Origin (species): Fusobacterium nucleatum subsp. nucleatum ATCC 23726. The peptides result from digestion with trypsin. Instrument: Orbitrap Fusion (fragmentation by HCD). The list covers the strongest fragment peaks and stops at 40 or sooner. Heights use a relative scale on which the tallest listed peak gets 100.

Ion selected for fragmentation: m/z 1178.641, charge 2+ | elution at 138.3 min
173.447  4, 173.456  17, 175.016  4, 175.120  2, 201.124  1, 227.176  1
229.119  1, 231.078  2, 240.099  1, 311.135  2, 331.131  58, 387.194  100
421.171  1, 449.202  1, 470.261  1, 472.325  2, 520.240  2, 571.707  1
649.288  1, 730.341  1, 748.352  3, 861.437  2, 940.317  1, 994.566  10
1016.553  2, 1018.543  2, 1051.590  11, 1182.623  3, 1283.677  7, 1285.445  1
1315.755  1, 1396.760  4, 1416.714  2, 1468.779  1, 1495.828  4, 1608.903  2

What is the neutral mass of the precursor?
The expression (m/z − 1.00728) × 2 evaluates to 2355.267 Da.

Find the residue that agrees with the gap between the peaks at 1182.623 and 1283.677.
The match is threonine (T): gap 101.054, residue mass 101.048.

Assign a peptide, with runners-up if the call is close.
* DLYGAEVIVITMGPPQAEAILR - fairly high

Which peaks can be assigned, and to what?
175.120 is y1, 472.325 is y4, 994.566 is y9, 1051.590 is y10, 1182.623 is y11, 1283.677 is y12, 1396.760 is y13, 1495.828 is y14, 1608.903 is y15, 229.119 is b2, 449.202 is b4, 520.240 is b5, 649.288 is b6, 748.352 is b7, 861.437 is b8, 730.341 is b7-H2O, 201.124 is a2, 421.171 is internal-YGAE

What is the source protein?
Electron transfer flavoprotein domain protein (etfB, D5RDU8), residues 50 to 71.

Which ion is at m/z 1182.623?
mz=1182.623; ion=y11; description=the last 11 residues (MGPPQAEAILR), charge 1+

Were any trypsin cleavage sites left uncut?
No missed sites.

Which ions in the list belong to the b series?
b2, b4, b5, b6, b7 and b8.